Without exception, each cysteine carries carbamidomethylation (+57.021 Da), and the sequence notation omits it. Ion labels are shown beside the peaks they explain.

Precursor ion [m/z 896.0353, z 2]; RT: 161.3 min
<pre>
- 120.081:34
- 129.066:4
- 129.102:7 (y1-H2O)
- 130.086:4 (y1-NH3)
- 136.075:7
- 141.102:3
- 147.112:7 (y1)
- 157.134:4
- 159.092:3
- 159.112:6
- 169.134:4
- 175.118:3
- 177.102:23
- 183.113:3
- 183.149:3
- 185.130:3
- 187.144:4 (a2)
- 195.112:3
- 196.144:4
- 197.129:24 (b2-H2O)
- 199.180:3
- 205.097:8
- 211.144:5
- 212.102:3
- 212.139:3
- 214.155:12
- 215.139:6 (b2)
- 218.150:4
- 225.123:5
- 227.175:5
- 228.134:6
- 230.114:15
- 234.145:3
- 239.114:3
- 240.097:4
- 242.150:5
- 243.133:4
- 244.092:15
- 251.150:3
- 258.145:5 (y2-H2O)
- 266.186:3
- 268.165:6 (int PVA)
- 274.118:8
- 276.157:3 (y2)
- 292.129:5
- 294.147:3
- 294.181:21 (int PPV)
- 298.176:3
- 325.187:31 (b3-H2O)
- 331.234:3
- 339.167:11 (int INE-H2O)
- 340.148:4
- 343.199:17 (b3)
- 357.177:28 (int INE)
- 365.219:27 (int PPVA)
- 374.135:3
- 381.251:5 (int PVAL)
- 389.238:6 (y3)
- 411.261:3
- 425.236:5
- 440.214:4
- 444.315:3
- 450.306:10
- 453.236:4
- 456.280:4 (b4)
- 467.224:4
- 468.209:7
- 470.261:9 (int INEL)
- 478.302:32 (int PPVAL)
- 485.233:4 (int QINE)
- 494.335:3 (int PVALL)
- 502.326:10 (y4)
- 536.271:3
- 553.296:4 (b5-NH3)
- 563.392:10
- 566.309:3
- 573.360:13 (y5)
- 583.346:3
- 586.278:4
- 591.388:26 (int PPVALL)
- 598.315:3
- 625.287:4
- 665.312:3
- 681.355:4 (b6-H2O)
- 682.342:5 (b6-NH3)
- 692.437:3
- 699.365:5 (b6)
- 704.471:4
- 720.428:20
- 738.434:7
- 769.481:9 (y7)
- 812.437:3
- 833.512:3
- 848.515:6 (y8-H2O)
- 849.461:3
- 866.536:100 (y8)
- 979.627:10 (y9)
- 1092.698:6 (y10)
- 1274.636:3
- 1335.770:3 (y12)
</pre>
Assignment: ITQINELLPPVALLEK - almost certain
PTMs: none | Elemental formula: C83H143N19O24 | Monoisotopic mass: 1790.0553 Da | Error: +0.4 ppm | Matched intensity: 56% | Cleavages seen: 12 of 15 | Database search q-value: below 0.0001 | Protein match: Phospho-2-dehydro-3-deoxyheptonate aldolase (aroG, B4ESS9) | Location: 10-25 | Observed mass: 1790.056 Da

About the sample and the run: The study's record names Candida albicans and Proteus mirabilis HI4320. Sample conditions: strain: HI4320; medium: KBM cell culture medium; treatment: none (unconditioned medium); time: 5 h. The peptides come from proteins digested with trypsin. Instrument for these spectra: Q Exactive HF.